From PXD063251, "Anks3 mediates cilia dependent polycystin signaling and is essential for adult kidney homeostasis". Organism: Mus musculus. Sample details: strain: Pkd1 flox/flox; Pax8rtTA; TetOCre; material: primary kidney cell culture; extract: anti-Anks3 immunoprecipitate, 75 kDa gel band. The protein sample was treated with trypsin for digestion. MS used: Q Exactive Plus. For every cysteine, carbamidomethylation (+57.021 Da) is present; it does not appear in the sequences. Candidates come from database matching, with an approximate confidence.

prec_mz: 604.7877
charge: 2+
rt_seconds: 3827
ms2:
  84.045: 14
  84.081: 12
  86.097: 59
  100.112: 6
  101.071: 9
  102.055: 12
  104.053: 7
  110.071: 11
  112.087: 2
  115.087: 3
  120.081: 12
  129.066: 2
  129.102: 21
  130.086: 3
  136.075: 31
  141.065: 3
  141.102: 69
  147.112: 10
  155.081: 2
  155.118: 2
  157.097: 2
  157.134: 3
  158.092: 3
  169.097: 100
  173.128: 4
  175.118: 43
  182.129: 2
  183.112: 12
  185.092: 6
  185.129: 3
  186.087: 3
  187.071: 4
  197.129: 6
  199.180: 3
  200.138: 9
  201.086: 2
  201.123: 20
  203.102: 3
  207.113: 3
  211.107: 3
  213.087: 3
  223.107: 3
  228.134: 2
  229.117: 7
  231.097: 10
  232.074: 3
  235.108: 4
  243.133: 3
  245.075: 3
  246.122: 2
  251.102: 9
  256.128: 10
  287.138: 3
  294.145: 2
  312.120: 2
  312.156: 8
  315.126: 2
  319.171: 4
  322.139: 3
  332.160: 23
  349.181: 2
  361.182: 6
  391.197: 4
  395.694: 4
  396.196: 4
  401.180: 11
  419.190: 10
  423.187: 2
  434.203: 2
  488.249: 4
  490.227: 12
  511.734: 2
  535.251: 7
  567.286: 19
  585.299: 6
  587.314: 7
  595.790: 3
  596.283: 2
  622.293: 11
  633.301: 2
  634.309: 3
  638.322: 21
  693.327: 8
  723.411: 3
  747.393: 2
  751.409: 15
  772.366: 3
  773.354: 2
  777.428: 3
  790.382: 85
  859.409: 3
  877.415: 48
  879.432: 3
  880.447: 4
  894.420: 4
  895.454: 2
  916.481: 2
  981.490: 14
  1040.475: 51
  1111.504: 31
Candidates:
* PAYSPASWSSR 0.99
Modified residues: none; Calculated mass: 1207.5622 Da; Share of listed intensity explained: 55%; Bonds covered: 8 of 10; Measured neutral mass: 1207.561 Da
Fragment matches:
m/z 169.097: b2+
m/z 790.382: y7+
m/z 141.102: a2+
m/z 1040.475: y9+
m/z 877.415: y8+
m/z 175.118: y1+
m/z 1111.504: y10+
m/z 136.075: Y immonium
m/z 332.160: b3+
m/z 622.293: y5+
m/z 401.180: b4-H2O+
m/z 419.190: b4+
m/z 256.128: int. SPA
m/z 251.102: int. YS
m/z 693.327: y6+
m/z 185.092: int. SP
m/z 391.197: a4+
m/z 395.694: y7++
m/z 235.108: int. AY
m/z 158.092: y1-NH3+
m/z 772.366: y7-H2O+
m/z 859.409: y8-H2O+
m/z 322.139: int. AYS
m/z 223.107: int. YS-CO
m/z 207.113: int. AY-CO
m/z 157.097: int. SP-CO
m/z 349.181: y3+
m/z 511.734: y9-H2O++
m/z 773.354: y7-NH3+
m/z 112.087: R-NH3 immonium